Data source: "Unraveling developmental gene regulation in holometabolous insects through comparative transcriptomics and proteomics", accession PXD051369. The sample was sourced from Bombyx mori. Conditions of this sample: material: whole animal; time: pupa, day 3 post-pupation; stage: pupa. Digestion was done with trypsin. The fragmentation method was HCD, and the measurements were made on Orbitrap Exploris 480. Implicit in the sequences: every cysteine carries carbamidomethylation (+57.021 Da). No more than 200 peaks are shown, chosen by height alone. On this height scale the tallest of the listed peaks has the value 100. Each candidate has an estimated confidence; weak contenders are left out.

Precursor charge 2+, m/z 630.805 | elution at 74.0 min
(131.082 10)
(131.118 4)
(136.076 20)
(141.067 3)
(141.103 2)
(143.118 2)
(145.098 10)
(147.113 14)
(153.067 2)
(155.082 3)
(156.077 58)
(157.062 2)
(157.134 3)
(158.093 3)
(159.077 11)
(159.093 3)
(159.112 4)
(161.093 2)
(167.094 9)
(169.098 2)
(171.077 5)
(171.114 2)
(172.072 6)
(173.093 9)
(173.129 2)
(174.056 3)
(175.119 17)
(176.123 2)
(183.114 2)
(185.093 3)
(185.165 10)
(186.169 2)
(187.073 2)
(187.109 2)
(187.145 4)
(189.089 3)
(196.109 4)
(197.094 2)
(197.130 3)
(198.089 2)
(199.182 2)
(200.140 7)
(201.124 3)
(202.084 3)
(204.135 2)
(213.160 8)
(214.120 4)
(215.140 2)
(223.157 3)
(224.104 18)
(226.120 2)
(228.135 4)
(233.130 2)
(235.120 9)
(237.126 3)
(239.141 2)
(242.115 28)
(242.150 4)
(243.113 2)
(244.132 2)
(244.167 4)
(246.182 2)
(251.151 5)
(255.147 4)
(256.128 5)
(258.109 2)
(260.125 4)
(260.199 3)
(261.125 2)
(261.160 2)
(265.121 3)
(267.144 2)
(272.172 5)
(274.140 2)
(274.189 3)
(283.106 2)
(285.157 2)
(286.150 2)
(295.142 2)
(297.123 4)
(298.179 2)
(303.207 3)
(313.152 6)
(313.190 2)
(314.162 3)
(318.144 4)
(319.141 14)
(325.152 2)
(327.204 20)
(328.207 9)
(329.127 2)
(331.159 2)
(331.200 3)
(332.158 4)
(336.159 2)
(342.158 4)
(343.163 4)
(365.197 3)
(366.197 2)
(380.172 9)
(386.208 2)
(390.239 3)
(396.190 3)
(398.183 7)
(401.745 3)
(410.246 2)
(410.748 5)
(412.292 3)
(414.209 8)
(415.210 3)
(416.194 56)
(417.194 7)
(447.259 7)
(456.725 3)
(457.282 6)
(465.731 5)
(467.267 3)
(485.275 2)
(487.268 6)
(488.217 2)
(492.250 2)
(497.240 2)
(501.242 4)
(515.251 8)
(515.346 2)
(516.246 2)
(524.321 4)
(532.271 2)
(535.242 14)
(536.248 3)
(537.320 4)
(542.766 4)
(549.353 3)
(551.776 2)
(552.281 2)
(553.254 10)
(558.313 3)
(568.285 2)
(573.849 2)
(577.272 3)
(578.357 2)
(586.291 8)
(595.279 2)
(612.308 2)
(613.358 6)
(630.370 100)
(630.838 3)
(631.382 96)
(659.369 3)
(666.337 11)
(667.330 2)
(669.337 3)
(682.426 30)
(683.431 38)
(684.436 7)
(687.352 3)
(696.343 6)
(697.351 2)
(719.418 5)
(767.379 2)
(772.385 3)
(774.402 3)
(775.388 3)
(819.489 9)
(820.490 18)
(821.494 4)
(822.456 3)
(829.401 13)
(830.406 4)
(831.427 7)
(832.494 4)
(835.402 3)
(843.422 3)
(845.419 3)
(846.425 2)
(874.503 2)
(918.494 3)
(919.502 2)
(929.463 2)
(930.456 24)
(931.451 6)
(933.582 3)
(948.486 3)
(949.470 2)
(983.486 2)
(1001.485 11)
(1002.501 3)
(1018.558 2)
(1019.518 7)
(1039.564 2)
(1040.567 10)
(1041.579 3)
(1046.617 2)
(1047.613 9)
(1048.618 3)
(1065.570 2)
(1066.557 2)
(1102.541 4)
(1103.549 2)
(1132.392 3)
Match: ASTATYLHPYH
Estimated probability: 99%
Other contenders: none close
Modified residues: none
Formula: C58H81N15O17
Theoretical neutral mass: 1259.5935 Da
Explained intensity: 30%
Protein's organism: Bombyx mori
Precursor neutral mass: 1259.595 Da
Cleavage: one end was not made by the enzyme
Assignments: y1 156.077; y3 416.194; b3-H2O 242.115; y7 930.456; Imm-Y 136.076; y4-H2O 535.242; y2 319.141; y6 829.401; b2 159.077; y5 666.337; y8 1001.485; y4 553.254; a2 131.082; b8-H2O^2 414.209; y3-H2O 398.183; y3+i 417.194; b4-H2O 313.152; y7+i 931.451; y7^2 465.731; int(TAT-H2O) 256.128; y6+i 830.406; y9 1102.541; y9-H2O^2 542.766; int(ATY-H2O) 318.144; y8^2 501.242; b3 260.125; b2-H2O 141.067; y7-H2O^2 456.725; y4-H2O+i 536.248; b8 845.419; int(ATY) 336.159; int(TAT) 274.140; b8+i 846.425; y8-H2O 983.486; y9+i 1103.549; y9^2+i 552.281; b6 595.279; b4 331.159; y9^2 551.776